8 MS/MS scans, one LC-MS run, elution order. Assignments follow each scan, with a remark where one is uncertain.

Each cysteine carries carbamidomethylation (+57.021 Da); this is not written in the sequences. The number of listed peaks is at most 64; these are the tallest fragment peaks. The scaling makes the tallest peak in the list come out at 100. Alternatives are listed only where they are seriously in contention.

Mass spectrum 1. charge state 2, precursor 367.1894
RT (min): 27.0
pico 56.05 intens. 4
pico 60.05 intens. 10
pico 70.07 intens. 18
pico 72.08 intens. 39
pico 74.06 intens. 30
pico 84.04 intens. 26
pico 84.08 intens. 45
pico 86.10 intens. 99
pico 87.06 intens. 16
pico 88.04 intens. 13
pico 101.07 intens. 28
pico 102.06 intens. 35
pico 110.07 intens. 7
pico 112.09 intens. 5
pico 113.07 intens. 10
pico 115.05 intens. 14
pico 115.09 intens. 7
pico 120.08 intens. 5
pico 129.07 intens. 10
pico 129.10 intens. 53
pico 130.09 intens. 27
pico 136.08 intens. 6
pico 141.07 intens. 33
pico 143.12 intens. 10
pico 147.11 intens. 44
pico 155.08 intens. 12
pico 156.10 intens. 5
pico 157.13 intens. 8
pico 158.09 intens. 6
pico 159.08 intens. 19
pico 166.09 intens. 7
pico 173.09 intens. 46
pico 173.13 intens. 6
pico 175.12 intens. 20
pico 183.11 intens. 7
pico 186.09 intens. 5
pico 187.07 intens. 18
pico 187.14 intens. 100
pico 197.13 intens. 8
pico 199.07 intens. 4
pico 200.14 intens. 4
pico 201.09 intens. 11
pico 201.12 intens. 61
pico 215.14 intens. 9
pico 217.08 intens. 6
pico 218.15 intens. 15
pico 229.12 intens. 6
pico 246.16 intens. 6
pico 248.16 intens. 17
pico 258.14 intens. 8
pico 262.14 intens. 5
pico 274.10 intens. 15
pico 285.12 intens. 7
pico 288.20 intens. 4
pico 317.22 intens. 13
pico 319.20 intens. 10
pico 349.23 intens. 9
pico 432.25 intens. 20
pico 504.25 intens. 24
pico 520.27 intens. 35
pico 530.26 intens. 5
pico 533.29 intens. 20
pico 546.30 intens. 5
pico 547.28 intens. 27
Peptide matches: not identified
Neutral mass: 732.364 Da

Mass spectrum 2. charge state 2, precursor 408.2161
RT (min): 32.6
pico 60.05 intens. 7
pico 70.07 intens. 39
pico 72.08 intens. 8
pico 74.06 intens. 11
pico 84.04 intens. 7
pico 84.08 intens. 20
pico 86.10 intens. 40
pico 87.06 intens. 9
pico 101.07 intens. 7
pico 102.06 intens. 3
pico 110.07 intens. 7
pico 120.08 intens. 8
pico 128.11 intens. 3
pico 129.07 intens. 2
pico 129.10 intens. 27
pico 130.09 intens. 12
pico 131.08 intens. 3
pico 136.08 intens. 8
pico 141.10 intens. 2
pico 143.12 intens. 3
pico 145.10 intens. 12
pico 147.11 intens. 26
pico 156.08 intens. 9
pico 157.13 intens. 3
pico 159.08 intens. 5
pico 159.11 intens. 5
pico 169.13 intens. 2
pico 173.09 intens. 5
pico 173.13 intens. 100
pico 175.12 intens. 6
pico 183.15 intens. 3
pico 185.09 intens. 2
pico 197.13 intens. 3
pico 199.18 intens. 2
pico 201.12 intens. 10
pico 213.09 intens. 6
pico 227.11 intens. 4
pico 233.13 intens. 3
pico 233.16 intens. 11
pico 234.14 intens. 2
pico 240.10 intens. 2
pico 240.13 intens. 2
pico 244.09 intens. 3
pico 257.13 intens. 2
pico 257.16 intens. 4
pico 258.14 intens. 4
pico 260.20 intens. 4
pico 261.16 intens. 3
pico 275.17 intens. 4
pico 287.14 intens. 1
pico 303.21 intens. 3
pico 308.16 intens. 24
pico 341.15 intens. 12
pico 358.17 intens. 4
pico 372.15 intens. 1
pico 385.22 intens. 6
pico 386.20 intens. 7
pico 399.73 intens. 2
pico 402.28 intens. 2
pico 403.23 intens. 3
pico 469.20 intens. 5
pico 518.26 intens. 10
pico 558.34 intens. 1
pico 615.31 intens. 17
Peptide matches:
1. SLPDQQK, probable
Modifications: none
Formula: C34H58N10O13
Neutral mass: 814.418 Da
Ion assignments:
a2+: 173.13
imm. L/I: 86.10
imm. P: 70.07
y1-H2O+: 129.10
y1+: 147.11
y5++: 308.16
imm. K-NH3: 84.08
y5+: 615.31
y1-NH3+: 130.09
PDQ internal: 341.15
y4+: 518.26
b2+: 201.12
imm. Q-NH3: 84.04
imm. Q: 101.07
a1+: 60.05
y3-NH3+: 386.20
y3-H2O+: 385.22
PD internal: 213.09
PDQQ internal: 469.20
y2-NH3+: 258.14
y2+: 275.17
y2-H2O+: 257.16
y3+: 403.23
DQ internal: 244.09
PD-CO internal: 185.09
QQ internal: 257.13

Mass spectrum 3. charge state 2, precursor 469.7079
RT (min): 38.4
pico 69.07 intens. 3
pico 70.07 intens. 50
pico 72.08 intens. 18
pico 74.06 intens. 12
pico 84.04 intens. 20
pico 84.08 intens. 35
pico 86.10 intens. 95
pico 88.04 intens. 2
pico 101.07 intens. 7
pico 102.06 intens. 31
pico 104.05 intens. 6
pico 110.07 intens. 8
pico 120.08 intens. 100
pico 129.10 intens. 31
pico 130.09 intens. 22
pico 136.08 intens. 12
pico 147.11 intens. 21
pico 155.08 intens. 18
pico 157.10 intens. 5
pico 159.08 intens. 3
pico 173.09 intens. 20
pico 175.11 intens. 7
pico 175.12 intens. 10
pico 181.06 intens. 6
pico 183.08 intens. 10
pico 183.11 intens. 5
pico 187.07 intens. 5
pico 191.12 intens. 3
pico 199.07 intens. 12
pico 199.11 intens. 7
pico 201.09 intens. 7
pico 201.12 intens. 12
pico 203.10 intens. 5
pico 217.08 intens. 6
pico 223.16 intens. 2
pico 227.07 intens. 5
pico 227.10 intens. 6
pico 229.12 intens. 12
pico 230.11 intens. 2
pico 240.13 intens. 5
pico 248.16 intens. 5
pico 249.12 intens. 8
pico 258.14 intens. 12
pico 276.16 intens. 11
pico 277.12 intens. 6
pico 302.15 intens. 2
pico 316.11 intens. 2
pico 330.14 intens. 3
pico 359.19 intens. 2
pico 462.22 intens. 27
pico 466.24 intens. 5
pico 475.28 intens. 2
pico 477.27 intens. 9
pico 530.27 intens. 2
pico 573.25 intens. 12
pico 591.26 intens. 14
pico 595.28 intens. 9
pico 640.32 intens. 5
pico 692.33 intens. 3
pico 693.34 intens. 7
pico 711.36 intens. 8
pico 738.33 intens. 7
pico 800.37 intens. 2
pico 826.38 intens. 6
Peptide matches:
1. EAFEGEEK, probable
Modifications: none
Formula: C40H59N9O17
Neutral mass: 937.401 Da
Ion assignments:
imm. F: 120.08
imm. K-NH3: 84.08
y1-H2O+: 129.10
a1+: 102.06
y4+: 462.22
y1-NH3+: 130.09
y1+: 147.11
a2+: 173.09
imm. E-H2O: 84.04
y5+: 591.26
y5-H2O+: 573.25
y2-H2O+: 258.14
y2+: 276.16
b2-H2O+: 183.08
y6+: 738.33
b2+: 201.09
b3-H2O+: 330.14
EGE internal: 316.11

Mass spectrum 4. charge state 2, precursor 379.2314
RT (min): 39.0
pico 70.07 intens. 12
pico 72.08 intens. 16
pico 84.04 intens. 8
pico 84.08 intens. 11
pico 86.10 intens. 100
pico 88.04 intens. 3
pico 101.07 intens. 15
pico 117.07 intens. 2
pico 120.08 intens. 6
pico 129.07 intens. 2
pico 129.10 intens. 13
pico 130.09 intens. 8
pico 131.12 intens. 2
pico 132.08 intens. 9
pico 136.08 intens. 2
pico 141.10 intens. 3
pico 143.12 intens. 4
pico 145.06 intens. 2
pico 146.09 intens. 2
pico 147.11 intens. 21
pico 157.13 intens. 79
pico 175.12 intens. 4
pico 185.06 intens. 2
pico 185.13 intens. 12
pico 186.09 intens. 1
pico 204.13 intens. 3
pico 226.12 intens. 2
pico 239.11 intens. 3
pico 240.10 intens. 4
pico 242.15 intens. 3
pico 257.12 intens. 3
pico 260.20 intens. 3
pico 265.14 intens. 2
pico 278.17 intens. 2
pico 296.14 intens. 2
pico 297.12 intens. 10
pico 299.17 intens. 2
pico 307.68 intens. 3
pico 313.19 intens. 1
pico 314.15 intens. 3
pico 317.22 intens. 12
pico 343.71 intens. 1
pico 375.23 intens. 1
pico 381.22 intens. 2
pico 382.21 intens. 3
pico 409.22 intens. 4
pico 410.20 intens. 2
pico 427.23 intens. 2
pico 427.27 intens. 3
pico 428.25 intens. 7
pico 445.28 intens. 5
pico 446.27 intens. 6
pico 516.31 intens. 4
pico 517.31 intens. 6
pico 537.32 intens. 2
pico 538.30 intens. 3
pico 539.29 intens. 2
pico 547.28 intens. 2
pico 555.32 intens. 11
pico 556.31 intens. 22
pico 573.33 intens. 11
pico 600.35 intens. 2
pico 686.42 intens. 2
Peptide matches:
1. ALQGLQK, uncertain
Neutral mass: 756.448 Da
Ion assignments:
imm. L/I: 86.10
a2+: 157.13
y5-NH3+: 556.31
y1+: 147.11
imm. Q: 101.07
y1-H2O+: 129.10
b2+: 185.13
imm. K-NH3: 84.08
y5+: 573.33
imm. Q-NH3: 84.04
y1-NH3+: 130.09
y4-NH3+: 428.25
y4+: 445.28
y4-H2O+: 427.27
LQ internal: 242.15
y6+: 686.42
LQG internal: 299.17
b3+: 313.19
QG internal: 186.09
y6++: 343.71

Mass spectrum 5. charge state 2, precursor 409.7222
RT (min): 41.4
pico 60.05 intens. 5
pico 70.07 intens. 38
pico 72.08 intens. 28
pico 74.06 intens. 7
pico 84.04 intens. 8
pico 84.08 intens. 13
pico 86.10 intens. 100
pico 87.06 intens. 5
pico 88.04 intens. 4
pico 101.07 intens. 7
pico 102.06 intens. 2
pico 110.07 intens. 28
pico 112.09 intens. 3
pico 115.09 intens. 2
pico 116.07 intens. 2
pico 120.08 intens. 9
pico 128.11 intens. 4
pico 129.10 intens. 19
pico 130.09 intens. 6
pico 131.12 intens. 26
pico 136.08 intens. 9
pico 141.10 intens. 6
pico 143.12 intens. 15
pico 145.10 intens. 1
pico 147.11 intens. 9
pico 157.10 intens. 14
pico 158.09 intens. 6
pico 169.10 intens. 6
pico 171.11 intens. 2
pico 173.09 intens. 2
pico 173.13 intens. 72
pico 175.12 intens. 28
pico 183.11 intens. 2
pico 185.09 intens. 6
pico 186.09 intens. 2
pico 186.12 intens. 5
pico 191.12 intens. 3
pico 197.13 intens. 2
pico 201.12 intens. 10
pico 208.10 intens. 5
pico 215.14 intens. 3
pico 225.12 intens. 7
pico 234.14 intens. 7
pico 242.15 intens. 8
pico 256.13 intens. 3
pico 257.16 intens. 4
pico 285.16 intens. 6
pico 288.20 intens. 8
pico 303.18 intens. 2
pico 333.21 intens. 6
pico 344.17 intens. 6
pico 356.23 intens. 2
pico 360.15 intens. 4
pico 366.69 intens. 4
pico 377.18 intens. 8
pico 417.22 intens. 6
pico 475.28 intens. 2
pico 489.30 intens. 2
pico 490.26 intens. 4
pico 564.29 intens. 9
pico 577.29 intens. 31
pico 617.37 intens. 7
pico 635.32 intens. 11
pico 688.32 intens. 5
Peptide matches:
1. LQSLSDR, uncertain
Neutral mass: 817.430 Da
Ion assignments:
imm. L/I: 86.10
y5+: 577.29
y1+: 175.12
b2+: 242.15
y3+: 377.18
imm. Q-NH3: 84.04
b2-NH3+: 225.12
imm. Q: 101.07
y1-NH3+: 158.09
y6-H2O++: 344.17
y6-NH3+: 688.32
imm. S: 60.05
y3-NH3+: 360.15
imm. D: 88.04
y4+: 490.26
imm. R-NH3: 112.09

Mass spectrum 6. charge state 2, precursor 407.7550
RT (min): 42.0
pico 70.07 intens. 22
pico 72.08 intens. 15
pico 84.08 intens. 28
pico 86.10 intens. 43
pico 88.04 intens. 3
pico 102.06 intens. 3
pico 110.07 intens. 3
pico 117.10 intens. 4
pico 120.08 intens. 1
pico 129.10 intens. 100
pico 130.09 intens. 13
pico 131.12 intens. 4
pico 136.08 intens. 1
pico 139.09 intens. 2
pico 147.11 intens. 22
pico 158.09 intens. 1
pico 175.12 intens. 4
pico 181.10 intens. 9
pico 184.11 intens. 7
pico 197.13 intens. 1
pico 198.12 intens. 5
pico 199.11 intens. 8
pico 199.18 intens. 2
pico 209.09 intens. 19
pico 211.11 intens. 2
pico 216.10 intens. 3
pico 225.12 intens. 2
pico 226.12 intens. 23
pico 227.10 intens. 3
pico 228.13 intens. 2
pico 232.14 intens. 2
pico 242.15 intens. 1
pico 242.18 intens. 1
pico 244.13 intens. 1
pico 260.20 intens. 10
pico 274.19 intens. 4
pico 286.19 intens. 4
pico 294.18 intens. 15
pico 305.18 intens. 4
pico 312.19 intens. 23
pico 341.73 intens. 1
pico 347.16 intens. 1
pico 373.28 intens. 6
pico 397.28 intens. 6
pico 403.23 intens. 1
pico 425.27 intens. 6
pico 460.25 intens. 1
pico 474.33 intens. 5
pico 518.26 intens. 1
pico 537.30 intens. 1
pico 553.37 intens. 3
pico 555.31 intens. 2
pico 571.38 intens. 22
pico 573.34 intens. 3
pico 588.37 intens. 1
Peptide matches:
1. DKPTLIK, probable
Modifications: none
Formula: C37H67N9O11
Neutral mass: 813.495 Da
Ion assignments:
y1-H2O+: 129.10
imm. L/I: 86.10
imm. K-NH3: 84.08
PTL internal: 312.19
b2-H2O+: 226.12
imm. P: 70.07
y1+: 147.11
y5+: 571.38
PTL-H2O internal: 294.18
y1-NH3+: 130.09
y2+: 260.20
PTLI internal: 425.27
y3+: 373.28
y4+: 474.33
y5++: 286.19
a1+: 88.04
b2-NH3+: 227.10
y5-H2O+: 553.37
b5+: 555.31
b2+: 244.13
b5-H2O+: 537.30
y6-NH3++: 341.73
y2-H2O+: 242.18

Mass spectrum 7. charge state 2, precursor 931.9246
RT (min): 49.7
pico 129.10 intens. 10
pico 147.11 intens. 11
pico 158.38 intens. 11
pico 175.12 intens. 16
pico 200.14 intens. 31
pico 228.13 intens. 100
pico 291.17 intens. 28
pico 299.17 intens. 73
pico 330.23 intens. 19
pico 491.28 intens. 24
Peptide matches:
1. NLAASDNQGNDNSASLSGK, probable
Modifications: none
Formula: C72H119N25O33
Neutral mass: 1861.835 Da
Ion assignments:
b2+: 228.13
b3+: 299.17
a2+: 200.14
y3+: 291.17
y5+: 491.28
y1+: 147.11
y1-H2O+: 129.10

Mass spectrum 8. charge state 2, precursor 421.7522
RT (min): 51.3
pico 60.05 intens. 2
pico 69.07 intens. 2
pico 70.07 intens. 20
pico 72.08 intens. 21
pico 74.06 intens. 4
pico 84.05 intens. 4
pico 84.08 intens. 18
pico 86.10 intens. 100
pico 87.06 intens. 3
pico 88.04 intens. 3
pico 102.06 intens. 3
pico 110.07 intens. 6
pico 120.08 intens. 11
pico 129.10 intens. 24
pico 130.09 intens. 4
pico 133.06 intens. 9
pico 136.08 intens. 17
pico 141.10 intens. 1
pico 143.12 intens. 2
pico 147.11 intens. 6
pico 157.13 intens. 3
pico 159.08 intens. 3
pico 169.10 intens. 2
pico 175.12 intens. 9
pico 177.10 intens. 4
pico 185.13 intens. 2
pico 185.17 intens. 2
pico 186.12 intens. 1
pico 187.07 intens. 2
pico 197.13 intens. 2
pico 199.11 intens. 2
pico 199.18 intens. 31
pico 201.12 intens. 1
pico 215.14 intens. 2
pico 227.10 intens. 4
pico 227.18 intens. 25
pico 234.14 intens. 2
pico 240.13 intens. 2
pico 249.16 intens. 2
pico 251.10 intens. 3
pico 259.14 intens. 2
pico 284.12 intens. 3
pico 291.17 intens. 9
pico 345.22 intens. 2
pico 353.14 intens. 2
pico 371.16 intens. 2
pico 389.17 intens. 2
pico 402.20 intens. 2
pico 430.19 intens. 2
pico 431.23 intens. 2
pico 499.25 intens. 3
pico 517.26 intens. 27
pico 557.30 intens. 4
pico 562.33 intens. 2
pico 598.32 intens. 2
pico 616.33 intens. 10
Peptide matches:
1. ILVPEGSK, favoured
Neutral mass: 841.490 Da
Ion assignments:
imm. L/I: 86.10
a2+: 199.18
y5+: 517.26
b2+: 227.18
y1-H2O+: 129.10
imm. V: 72.08
imm. P: 70.07
imm. K-NH3: 84.08
y6+: 616.33
y3+: 291.17
y1+: 147.11
imm. E-H2O: 84.05
y1-NH3+: 130.09
PE internal: 227.10
imm. E: 102.06
y5-H2O+: 499.25
PEG internal: 284.12
EG-CO internal: 159.08
PEGS internal: 371.16
EG internal: 187.07
PE-CO internal: 199.11
imm. S: 60.05
y6-H2O+: 598.32
y2+: 234.14
y5++: 259.14
VP internal: 197.13
y4-H2O+: 402.20

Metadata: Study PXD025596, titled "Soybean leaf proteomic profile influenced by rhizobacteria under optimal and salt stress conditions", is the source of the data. The sample under study is from Glycine max. Conditions of this sample: material: leaf; setting: growth chamber, vermiculite; time: 28 days after planting. The sample was digested using trypsin. These spectra were measured on Q Exactive HF.